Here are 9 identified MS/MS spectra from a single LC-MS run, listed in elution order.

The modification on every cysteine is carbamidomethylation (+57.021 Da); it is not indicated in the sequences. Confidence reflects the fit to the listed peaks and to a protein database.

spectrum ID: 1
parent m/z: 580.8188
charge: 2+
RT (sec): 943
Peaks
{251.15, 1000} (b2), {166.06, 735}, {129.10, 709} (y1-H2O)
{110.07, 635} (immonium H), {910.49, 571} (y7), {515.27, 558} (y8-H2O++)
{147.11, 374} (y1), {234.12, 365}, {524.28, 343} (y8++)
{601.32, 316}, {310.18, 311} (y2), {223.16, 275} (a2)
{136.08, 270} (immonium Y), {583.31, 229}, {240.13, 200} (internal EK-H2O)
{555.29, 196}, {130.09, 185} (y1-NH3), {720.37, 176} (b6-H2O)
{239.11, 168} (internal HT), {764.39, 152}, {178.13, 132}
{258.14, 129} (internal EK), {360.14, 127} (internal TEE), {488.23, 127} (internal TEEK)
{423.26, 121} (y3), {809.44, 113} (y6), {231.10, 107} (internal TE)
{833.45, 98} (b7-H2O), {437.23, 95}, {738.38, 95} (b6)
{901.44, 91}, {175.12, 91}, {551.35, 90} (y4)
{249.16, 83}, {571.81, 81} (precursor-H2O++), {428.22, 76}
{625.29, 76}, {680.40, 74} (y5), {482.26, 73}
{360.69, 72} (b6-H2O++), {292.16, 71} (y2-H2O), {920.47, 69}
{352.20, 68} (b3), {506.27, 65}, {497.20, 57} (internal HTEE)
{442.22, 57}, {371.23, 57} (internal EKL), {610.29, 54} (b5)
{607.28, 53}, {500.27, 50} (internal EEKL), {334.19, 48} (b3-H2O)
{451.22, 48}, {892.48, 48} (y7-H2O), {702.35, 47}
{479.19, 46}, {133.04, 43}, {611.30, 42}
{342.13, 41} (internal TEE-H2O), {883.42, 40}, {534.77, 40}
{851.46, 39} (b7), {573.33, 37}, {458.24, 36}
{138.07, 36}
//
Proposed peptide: IHTEEKLYK
ID confidence: 0.99
Molecular formula: C53H85N13O16 | Mass error: -0.6 ppm

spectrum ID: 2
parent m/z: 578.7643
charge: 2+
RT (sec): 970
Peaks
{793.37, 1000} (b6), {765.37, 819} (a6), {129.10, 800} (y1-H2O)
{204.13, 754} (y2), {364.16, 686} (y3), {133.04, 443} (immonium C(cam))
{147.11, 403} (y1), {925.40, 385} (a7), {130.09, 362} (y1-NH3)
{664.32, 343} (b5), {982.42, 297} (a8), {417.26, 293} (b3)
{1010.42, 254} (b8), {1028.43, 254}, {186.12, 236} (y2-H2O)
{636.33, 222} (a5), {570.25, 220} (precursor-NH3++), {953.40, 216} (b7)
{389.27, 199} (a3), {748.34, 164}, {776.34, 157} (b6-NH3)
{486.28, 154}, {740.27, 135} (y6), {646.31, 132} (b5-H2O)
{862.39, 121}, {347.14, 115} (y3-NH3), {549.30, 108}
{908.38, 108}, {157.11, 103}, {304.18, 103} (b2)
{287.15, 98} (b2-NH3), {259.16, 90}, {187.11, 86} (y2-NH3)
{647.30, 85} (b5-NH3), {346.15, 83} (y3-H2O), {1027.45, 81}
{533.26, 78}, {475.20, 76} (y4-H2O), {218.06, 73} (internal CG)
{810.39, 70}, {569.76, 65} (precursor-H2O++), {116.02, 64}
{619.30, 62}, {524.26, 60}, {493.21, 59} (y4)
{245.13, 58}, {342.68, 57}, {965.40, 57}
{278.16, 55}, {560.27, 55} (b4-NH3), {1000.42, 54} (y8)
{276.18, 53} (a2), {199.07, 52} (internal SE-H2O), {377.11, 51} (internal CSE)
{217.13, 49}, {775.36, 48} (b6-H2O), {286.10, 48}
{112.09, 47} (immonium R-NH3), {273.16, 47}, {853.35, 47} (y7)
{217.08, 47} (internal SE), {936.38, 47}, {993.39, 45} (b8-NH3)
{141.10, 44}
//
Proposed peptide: RFICSECGK
ID confidence: 0.99
Molecular formula: C47H77N15O15S2 | Mass error: -2.1 ppm

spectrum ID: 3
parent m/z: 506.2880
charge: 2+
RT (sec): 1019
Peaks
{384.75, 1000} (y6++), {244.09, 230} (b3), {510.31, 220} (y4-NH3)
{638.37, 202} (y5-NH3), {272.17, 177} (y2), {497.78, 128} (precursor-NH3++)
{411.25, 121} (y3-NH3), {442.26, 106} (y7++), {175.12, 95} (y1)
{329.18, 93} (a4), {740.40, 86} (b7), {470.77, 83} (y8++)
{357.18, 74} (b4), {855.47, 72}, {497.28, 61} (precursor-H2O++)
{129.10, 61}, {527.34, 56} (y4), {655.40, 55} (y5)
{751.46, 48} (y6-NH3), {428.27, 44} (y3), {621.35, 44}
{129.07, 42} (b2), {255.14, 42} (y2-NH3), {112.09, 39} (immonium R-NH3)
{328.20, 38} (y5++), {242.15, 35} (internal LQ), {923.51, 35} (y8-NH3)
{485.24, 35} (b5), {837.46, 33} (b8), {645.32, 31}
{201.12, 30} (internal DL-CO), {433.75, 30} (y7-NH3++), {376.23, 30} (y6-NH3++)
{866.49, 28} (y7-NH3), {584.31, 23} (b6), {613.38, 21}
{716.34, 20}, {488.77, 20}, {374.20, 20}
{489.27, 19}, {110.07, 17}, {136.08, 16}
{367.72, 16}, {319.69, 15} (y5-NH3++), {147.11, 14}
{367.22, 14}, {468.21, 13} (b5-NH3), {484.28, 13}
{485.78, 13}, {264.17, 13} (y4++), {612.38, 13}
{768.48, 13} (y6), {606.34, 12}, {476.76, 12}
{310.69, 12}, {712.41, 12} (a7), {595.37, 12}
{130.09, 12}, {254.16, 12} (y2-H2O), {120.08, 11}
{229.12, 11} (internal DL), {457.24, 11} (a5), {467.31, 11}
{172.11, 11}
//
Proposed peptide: AGDLQVRPR
ID confidence: 0.99
Molecular formula: C42H74N16O13 | Mass error: -0.7 ppm

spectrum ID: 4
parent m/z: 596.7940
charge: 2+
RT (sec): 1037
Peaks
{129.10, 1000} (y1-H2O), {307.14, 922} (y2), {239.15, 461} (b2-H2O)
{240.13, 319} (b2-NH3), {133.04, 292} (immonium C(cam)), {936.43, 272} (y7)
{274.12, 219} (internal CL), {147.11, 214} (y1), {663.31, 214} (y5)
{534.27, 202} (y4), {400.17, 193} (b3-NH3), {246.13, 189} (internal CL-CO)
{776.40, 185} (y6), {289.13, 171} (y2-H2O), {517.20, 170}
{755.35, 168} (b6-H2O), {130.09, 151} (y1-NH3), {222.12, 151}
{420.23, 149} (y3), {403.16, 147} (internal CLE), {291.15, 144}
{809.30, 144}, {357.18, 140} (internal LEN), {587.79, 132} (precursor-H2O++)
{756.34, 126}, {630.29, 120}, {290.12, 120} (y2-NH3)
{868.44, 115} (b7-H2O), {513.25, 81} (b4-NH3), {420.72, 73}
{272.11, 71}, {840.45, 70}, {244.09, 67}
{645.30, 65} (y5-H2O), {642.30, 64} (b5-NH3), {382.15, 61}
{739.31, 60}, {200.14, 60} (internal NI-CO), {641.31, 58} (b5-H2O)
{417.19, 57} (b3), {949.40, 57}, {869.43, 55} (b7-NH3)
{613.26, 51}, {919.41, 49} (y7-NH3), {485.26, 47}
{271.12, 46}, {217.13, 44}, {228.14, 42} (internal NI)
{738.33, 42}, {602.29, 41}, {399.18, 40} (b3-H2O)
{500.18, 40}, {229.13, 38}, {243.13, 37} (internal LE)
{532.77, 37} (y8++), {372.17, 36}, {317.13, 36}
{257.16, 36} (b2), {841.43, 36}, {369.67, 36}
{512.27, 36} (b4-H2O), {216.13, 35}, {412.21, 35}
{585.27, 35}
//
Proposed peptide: QKCLENICK
ID confidence: 0.99
Molecular formula: C48H85N15O16S2 | Mass error: -0.5 ppm

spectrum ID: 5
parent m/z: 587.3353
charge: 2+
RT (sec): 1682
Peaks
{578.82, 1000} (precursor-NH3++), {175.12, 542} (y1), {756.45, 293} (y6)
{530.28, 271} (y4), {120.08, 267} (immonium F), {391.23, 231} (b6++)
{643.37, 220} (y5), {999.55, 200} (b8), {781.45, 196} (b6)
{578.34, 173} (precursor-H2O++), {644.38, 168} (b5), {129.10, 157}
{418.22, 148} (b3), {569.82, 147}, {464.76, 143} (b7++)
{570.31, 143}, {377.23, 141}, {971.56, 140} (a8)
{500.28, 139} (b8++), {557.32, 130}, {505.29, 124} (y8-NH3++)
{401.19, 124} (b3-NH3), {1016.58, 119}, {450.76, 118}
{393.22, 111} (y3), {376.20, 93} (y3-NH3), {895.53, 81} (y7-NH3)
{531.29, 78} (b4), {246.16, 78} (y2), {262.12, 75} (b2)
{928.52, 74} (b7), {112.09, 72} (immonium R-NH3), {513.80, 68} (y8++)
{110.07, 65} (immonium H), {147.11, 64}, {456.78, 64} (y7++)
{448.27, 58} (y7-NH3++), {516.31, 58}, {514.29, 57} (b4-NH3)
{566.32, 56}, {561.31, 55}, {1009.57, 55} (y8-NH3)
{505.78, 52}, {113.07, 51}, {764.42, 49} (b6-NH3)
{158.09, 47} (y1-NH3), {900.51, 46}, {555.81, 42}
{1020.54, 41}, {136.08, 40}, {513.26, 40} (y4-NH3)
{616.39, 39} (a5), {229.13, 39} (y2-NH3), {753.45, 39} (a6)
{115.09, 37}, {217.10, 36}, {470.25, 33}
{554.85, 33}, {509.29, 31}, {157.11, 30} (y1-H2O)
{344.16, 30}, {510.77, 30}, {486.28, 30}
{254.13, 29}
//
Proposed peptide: FNRLLHFAR
ID confidence: 0.99
Molecular formula: C55H84N18O11 | Mass error: -0.6 ppm

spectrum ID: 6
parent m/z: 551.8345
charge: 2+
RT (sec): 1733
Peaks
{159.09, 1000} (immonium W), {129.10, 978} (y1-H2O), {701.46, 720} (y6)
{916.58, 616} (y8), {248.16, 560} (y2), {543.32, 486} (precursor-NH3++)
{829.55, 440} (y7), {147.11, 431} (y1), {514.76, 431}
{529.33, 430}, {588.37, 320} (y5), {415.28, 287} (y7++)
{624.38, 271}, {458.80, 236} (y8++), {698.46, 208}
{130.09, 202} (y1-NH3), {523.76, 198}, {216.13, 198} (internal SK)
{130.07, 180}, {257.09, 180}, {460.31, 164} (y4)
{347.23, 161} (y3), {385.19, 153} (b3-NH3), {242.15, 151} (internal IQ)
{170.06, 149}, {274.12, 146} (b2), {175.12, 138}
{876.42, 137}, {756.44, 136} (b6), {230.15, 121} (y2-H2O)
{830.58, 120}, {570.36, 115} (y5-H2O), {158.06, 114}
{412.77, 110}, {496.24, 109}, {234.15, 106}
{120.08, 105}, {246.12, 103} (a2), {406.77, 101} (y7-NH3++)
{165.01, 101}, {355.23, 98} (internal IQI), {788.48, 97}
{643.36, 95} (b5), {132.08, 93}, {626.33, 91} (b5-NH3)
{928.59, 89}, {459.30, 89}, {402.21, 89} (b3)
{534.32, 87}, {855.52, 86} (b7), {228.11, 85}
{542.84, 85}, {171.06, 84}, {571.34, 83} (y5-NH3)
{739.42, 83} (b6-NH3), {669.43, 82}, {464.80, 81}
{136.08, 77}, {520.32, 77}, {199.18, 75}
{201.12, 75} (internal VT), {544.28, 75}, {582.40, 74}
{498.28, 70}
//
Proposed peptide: WSKIQIVTK
ID confidence: 0.99
Molecular formula: C52H87N13O13 | Mass error: -0.2 ppm

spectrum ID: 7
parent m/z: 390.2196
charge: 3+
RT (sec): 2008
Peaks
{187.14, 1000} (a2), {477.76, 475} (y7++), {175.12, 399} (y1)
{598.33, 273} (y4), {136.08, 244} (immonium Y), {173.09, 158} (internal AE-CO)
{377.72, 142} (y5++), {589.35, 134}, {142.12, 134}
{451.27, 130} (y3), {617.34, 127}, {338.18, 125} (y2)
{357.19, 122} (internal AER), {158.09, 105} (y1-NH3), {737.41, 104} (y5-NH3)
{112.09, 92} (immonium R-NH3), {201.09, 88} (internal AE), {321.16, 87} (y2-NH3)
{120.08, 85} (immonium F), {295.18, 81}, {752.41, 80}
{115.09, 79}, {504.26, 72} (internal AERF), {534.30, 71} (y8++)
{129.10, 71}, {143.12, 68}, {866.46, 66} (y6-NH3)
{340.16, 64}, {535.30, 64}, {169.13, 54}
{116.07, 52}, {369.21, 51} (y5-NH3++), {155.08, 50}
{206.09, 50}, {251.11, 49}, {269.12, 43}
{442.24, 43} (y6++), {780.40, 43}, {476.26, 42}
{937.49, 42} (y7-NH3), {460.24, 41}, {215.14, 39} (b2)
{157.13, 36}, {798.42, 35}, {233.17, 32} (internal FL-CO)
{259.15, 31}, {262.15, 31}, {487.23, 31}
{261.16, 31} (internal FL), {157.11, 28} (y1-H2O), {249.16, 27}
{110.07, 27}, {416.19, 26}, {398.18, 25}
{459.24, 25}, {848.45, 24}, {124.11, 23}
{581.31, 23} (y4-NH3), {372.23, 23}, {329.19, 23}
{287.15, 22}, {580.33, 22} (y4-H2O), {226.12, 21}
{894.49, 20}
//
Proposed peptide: TIAERFLYR
ID confidence: 0.99
Molecular formula: C54H85N15O14 | Mass error: -2.6 ppm

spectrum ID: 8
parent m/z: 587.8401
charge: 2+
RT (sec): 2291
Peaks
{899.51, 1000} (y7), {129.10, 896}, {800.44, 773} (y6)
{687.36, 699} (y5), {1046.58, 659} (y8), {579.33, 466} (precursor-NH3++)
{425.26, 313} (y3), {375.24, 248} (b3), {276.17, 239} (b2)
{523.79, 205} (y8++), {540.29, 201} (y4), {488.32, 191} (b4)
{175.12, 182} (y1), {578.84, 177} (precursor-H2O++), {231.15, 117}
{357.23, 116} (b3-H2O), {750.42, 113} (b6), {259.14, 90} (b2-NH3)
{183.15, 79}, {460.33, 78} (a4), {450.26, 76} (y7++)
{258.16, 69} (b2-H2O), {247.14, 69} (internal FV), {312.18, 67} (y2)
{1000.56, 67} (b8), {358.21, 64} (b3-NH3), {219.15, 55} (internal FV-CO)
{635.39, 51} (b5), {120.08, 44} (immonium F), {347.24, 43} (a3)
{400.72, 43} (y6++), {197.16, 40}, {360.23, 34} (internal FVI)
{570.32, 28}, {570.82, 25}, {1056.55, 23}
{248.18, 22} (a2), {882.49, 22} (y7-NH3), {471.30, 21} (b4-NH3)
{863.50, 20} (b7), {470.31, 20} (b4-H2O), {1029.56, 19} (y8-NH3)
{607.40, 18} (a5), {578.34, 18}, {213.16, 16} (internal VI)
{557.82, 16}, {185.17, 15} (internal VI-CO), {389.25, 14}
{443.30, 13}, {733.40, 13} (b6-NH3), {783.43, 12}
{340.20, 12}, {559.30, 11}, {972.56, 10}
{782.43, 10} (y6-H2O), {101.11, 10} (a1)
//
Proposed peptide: KFVIFDLHR
ID confidence: 0.99
Molecular formula: C57H87N15O12 | Mass error: -0.2 ppm

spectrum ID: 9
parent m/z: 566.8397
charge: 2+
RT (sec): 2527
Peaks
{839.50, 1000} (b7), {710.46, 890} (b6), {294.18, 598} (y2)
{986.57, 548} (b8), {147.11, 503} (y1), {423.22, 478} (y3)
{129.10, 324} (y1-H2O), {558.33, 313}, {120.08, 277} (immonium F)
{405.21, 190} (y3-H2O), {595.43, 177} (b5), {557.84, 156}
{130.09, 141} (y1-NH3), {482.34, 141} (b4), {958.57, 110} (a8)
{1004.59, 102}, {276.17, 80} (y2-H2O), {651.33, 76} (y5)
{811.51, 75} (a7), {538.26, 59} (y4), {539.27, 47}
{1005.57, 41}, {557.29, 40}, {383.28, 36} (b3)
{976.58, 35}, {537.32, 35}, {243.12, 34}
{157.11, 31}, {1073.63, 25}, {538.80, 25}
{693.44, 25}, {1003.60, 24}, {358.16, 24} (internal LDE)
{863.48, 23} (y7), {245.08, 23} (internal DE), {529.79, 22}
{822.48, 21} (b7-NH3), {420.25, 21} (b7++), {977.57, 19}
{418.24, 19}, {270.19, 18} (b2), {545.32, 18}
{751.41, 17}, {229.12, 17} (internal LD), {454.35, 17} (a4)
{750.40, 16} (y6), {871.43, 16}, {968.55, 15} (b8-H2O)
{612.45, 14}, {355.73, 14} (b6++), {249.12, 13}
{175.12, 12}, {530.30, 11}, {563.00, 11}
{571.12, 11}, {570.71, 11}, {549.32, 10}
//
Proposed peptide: RLLVLDEFK
ID confidence: 0.99
Molecular formula: C53H89N13O14 | Mass error: -0.3 ppm

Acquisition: Conditions of this sample: run type: standard. Fragmentation: HCD. Source: synthetic peptides.